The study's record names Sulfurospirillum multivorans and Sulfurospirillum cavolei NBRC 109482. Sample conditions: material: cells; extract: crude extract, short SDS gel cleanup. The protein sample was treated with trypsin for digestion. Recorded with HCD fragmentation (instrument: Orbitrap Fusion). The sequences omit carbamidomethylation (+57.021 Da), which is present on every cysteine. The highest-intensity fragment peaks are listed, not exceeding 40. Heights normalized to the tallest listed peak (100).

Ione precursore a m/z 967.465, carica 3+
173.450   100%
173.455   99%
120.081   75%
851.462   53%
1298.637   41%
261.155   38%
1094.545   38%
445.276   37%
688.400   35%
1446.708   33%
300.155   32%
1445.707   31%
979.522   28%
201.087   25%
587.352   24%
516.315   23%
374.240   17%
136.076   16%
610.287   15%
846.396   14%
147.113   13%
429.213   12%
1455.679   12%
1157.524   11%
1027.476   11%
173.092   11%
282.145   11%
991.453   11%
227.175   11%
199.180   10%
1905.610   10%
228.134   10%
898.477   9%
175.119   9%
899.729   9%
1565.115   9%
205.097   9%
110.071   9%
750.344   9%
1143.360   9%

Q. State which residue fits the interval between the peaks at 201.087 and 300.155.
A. The gap amounts to 99.068; the matching residue is valine (V) at residue mass 99.068.

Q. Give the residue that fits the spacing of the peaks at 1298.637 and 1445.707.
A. Gap of 147.070 observed, consistent with residue mass 147.068 for phenylalanine (F).

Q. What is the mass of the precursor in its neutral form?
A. 2899.373 Da, the result of (m/z minus 1.00728) times 3.

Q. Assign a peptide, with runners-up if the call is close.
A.
1) EAVFYGTGTTAGSNVFGFDGAYTAAAINK	near certain

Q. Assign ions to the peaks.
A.
mz,ion
120.081,imm(F)
136.076,imm(Y)
147.113,y1
173.092,a2
201.087,b2
205.097,int. FG
228.134,int. IN
261.155,y2
282.145,b3-18
300.155,b3
374.240,y3
429.213,b4-18
445.276,y4
516.315,y5
587.352,y6
610.287,b5
688.400,y7
750.344,b7-18
851.462,y8
979.522,y10
1027.476,b10
1094.545,y11
1298.637,y13
1445.707,y14
1446.708,y14 iso1
1455.679,b15

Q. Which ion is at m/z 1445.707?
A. The signal at m/z 1445.707 corresponds to y14, namely the last 14 residues (FGFDGAYTAAAINK), charge 1+.

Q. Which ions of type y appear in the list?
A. y1, y2, y3, y4, y5, y6, y7, y8, y10, y11, y13 and y14.

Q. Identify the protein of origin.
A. Outer membrane porin (SMUL_0926, A0AA86AMI0, Sulfurospirillum multivorans), residues 199 to 227.